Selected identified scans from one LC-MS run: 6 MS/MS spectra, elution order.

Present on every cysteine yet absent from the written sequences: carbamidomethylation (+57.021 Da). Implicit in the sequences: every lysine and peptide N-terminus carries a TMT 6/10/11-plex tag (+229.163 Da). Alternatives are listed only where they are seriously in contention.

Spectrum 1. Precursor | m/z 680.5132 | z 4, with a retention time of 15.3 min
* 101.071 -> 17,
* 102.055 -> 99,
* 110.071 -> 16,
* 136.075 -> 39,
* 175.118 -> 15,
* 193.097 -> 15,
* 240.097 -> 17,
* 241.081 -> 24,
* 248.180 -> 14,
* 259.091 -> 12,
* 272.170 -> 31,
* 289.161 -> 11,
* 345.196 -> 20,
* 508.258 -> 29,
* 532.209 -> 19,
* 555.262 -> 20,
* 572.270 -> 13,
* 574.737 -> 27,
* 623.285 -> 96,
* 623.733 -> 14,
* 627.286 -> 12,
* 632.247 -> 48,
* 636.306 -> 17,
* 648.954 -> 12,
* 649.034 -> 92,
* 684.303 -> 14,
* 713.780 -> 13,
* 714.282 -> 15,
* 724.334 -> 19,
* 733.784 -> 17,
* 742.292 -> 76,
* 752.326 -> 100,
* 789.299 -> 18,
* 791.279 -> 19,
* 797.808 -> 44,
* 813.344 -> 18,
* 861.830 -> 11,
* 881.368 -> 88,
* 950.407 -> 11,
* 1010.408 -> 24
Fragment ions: 289.161 y2 +RN, 555.262 y4 +HE, 684.303 y5 +E, 813.344 y6 +E, 950.407 y7 +H, 791.279 y12²⁺, 345.196 b1 +D, 508.258 b2 +Y, 623.285 b3 +D, 752.326 b4 +E, 881.368 b5 +E, 1010.408 b6 +E, 574.737 y9-H3PO4²⁺, 632.247 y10-H3PO4²⁺, 713.780 y11-H3PO4²⁺, 742.292 y12-H3PO4²⁺, 724.334 a4, 241.081 int EE-H2O, 259.091 int EE, 101.071 Imm-Q, 102.055 Imm-E, 110.071 Imm-H, 136.075 Imm-Y, 714.282 y11-H3PO4²⁺+i
First choice: DYDEEEQGYDS(ph)EHEEHERN (secure, 99%)
Formula: C105[13C]4H153N29[15N]O50P
Theoretical neutral mass: 2718.0194 Da
Error: +1.6 ppm
Neutral mass: 2718.024 Da

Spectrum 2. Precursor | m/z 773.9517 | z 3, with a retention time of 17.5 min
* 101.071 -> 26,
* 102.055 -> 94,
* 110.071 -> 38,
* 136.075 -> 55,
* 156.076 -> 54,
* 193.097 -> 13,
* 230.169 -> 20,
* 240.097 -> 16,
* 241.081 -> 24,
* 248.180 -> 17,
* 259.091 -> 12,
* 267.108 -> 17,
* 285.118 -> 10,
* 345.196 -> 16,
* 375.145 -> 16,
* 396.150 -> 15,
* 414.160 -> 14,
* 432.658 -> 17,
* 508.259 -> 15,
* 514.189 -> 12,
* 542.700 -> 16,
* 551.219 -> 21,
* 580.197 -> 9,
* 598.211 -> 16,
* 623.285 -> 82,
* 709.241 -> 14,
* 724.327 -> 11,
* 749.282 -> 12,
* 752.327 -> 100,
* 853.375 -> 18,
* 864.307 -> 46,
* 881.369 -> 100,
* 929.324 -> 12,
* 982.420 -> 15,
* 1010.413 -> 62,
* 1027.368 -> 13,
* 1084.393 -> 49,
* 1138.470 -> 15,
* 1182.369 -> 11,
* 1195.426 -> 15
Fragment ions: 156.076 y1 +H, 285.118 y2 +E, 414.160 y3 +E, 551.219 y4 +H, 1182.369 y9, 345.196 b1 +D, 508.259 b2 +Y, 623.285 b3 +D, 752.327 b4 +E, 881.369 b5 +E, 1010.413 b6 +E, 1138.470 b7 +Q, 267.108 y2-H2O, 396.150 y3-H2O, 749.282 y6-H3PO4, 375.145 y6-H3PO4²⁺, 864.307 y7-H3PO4, 432.658 y7-H3PO4²⁺, 1027.368 y8-H3PO4, 514.189 y8-H3PO4²⁺, 1084.393 y9-H3PO4, 542.700 y9-H3PO4²⁺, 853.375 a5, 982.420 a6, 241.081 int EE-H2O, 259.091 int EE, 101.071 Imm-Q, 102.055 Imm-E, 110.071 Imm-H, 136.075 Imm-Y, 230.169 tag ion
First choice: DYDEEEQGYDS(ph)EHEEH (secure, 99%)
Formula: C90[13C]4H128N22[15N]O44P
Theoretical neutral mass: 2318.8328 Da
Error: +0.2 ppm
Neutral mass: 2318.833 Da

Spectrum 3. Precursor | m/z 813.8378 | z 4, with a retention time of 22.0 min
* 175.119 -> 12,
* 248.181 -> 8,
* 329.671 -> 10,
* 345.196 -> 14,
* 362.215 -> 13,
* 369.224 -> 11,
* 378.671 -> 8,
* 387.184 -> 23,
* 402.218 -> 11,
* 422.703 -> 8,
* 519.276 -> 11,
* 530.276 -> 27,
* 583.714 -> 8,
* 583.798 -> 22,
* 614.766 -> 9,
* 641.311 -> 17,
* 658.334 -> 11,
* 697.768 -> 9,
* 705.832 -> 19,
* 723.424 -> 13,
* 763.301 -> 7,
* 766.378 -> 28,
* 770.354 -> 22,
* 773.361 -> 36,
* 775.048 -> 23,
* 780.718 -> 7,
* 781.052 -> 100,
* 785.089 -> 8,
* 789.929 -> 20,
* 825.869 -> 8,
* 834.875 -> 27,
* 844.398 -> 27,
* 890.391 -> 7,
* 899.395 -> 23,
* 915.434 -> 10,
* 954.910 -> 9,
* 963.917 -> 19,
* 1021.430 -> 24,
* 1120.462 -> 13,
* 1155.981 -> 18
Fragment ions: 175.119 y1 +R, 369.224 y3 +PP, 723.424 y6 +TPR, 362.215 y6²⁺, 519.276 y9²⁺ +AQD, 583.798 y10²⁺ +E, 641.311 y11²⁺ +D, 705.832 y12²⁺ +E, 770.354 y13²⁺ +E, 834.875 y14²⁺ +E, 899.395 y15²⁺ +E, 963.917 y16²⁺ +E, 1021.430 y17²⁺ +D, 345.196 b1 +N(deam), 402.218 b2 +G, 530.276 b3 +Q, 658.334 b4 +Q, 773.361 b5 +D, 844.398 b6 +A, 915.434 b7 +A, 825.869 y14-H2O²⁺, 890.391 y15-H2O²⁺, 954.910 y16-H2O²⁺, 1120.462 y19-H3PO4²⁺, 1155.981 y20-H3PO4²⁺
First choice: N(deam)GQQDAAS(ph)EDEEEEEDEAQDTPRPPR (probable, 90%)
Formula: C123[13C]4H196N36[15N]O61P
Theoretical neutral mass: 3251.3215 Da
Error: +0.2 ppm
Neutral mass: 3251.322 Da

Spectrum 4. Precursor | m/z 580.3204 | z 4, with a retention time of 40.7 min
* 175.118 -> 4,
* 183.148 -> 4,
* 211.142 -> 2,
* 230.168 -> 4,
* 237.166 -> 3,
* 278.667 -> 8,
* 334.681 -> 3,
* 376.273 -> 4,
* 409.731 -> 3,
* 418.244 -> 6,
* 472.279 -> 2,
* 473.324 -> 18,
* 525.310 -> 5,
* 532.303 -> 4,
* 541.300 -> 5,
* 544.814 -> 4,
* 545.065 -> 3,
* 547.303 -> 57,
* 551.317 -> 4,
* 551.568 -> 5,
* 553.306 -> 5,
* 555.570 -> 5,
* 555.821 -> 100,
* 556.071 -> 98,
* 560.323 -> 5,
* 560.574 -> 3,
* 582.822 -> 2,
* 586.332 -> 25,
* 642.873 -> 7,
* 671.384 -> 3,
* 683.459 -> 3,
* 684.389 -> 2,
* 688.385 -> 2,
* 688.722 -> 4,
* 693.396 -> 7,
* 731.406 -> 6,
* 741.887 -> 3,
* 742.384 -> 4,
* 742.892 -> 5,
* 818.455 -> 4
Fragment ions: 175.118 y1 +R, 278.667 y4²⁺ +PQR, 472.279 b6²⁺, 586.332 b8²⁺ +ID, 642.873 b9²⁺ +L, 693.396 b10²⁺ +T, 418.244 y7-H3PO4²⁺, 525.310 y9-H3PO4²⁺, 582.822 y10-H3PO4²⁺, 731.406 y13-H3PO4²⁺, 532.303 b2-NH3, 684.389 b10-H2O²⁺, 555.821 p-H3PO4⁴⁺, 183.148 int PL-CO, 211.142 int PL, 230.168 tag ion, 556.071 p-H3PO4⁴⁺+i
First choice: YRPLPSIDLTPLS(ph)PQRR (secure, 98%)
Formula: C98[13C]4H170N28[15N]O30P
Theoretical neutral mass: 2317.2511 Da
Error: +0.6 ppm
Neutral mass: 2317.252 Da

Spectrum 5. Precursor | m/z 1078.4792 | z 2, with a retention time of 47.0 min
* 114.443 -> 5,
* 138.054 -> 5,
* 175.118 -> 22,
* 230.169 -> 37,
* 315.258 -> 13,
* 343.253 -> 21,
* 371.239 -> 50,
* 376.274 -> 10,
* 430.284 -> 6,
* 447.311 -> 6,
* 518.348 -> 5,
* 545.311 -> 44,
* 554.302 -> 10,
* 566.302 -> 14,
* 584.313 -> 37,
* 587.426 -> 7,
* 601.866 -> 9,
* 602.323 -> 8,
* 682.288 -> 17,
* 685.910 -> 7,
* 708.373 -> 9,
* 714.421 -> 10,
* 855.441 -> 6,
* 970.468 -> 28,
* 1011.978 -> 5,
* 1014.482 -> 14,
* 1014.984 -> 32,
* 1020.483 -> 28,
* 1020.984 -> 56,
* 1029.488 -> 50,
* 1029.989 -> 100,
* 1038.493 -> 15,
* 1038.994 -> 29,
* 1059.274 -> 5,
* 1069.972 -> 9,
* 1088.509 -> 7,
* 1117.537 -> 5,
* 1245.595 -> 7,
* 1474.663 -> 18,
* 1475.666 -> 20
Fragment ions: 175.118 y1 +R, 371.239 y3 +PV, 682.288 y6 +GS(ph)S, 343.253 b1 +I, 430.284 b2 +S, 545.311 b3 +D, 708.373 b4 +Y, 855.441 b5 +F, 970.468 b6 +D, 1117.537 b7 +F, 1245.595 b8 +Q, 1474.663 b11 +GGN(deam), 584.313 y6-H3PO4, 1088.509 y11-H3PO4, 315.258 a1, 1029.488 p-H3PO4²⁺, 1069.972 p-NH3²⁺, 230.169 tag ion, 1029.989 p-H3PO4²⁺+i, 1475.666 b11+i
First choice: ISDYFDFQGGN(deam)GS(ph)SPVR (probable, 90%)
Formula: C89[13C]4H136N22[15N]O34P
Theoretical neutral mass: 2154.9462 Da
Error: -1.1 ppm
Neutral mass: 2154.944 Da

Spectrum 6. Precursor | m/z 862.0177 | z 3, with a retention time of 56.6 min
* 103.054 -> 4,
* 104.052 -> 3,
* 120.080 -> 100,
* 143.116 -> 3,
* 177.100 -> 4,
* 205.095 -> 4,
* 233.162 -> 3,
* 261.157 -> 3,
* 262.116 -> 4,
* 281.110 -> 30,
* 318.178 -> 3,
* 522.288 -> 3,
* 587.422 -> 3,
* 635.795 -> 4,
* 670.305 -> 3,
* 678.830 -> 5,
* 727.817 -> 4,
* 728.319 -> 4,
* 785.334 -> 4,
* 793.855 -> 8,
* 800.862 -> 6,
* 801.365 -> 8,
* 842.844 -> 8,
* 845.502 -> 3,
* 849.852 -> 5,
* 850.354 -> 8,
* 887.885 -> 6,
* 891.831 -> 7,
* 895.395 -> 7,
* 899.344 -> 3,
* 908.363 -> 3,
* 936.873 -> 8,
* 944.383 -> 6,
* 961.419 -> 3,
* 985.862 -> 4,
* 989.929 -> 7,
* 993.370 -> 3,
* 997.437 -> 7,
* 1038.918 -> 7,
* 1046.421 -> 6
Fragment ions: 281.110 y2 +FD, 587.422 b1 +K, 845.502 b3 +EE, 635.795 b6²⁺ +S(ph)EE, 522.288 b5-H3PO4²⁺, 670.305 b7-H3PO4²⁺, 727.817 b8-H3PO4²⁺, 849.852 b10-H3PO4²⁺, 177.100 int GF-CO, 205.095 int GF, 104.052 Imm-M, 120.080 Imm-F, 728.319 b8-H3PO4²⁺+i, 850.354 b10-H3PO4²⁺+i
First choice: KEES(ph)EES(ph)DEDMGFGLFD via the M+2 peak (secure, 99%)
Formula: C98[13C]8H160N20[15N]2O46P2S
Theoretical neutral mass: 2581.0262 Da
Neutral mass: 2583.031 Da (M+2 peak)

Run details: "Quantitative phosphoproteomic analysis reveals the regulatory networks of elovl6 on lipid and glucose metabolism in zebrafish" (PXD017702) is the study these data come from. Derived from Danio rerio. Sample details: material: liver; extract: IMAC phosphopeptide enrichment; tmt mix: wild type and elovl6 knockout livers. Proteins were subjected to digestion with trypsin. Instrument and fragmentation method: Q Exactive Plus, HCD.